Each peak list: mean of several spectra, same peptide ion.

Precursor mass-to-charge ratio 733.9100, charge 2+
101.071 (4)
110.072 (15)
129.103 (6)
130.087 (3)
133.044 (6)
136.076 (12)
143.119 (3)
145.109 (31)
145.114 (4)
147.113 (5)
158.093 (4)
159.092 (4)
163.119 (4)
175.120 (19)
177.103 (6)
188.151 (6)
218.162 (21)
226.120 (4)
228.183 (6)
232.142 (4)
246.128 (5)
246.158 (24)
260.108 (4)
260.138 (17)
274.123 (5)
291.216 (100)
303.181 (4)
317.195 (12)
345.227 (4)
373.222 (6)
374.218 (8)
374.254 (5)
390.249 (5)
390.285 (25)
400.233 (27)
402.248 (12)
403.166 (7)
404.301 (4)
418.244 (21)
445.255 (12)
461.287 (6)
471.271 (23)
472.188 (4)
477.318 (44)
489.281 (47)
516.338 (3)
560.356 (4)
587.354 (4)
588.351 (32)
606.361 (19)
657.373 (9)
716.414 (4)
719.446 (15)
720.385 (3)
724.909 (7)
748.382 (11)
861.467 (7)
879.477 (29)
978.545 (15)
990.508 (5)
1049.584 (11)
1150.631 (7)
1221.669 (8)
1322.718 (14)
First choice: [+144.1021]-TATAVC[+57.0215]LESVK[+144.1021] - 99%
Mods: an iTRAQ 4-plex tag on the N-terminus, carbamidomethylation on C6 and an iTRAQ 4-plex tag on K11 | Molecular formula: C57[13C]6H111N15[15N]2O20S | Calculated mass: 1465.8054 Da | Intensity explained: 73% | Bonds covered: 10 of 10 | Order not fixed by the main ion series: none
Ion assignments: 133.04 imm C(cam); 145.11 whole tag; 218.16 a1; 246.13 int. C[+57.0215]L-28; 246.16 b1; 260.11 int. VC[+57.0215]; 274.12 int. C[+57.0215]L; 291.22 y1; 317.20 b2; 390.25 a3; 390.29 y2; 400.23 b3-18; 403.17 int. C[+57.0215]LE; 418.24 b3; 461.29 a4; 471.27 b4-18; 477.32 y3; 489.28 b4; 560.36 a5; 588.35 b5; 606.36 y4; 719.45 y5; 720.39 a6; 724.91 prec-18^2; 748.38 b6; 861.47 b7; 879.48 y6; 978.55 y7; 990.51 b8; 1049.58 y8; 1150.63 y9; 1221.67 y10

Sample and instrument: Biological source: Plasmodium falciparum. These are HCD spectra.